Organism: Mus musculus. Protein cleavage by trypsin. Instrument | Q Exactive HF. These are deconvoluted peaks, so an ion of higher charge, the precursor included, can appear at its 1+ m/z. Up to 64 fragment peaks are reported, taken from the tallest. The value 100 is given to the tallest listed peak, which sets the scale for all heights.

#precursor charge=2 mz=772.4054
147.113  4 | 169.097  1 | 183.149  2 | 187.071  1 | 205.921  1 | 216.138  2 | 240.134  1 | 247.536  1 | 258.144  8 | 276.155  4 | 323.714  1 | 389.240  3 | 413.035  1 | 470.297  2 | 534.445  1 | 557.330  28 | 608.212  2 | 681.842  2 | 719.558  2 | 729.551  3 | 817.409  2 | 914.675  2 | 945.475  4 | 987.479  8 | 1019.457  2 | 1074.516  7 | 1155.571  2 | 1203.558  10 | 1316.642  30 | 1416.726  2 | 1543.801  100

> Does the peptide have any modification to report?
The answer is no.

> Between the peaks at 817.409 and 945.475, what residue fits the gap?
Gap of 128.066 observed, consistent with residue mass 128.059 for glutamine (Q).

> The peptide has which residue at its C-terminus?
K, that is, lysine.

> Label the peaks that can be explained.
147.113 (y1); 276.155 (y2); 389.240 (y3); 557.330 (y5); 817.409 (y7); 945.475 (y8); 1074.516 (y9); 1203.558 (y10); 1316.642 (y11); 470.297 (b4); 987.479 (b8); 1155.571 (b10); 258.144 (y2-18); 1543.801 (precursor); 169.097 (internal PA)

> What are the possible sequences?
KVIEEQMEPALEK (prob. 99%)

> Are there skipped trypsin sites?
1: after K1.

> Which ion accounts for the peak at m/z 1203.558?
m/z 1203.558 is due to y10, that is, the last 10 residues (EEQMEPALEK), charge 1+.

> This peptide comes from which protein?
Leucine-rich PPR motif-containing protein, mitochondrial (Lrpprc, Q6PB66), residues 1222 to 1234.

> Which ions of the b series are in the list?
b4, b8 and b10.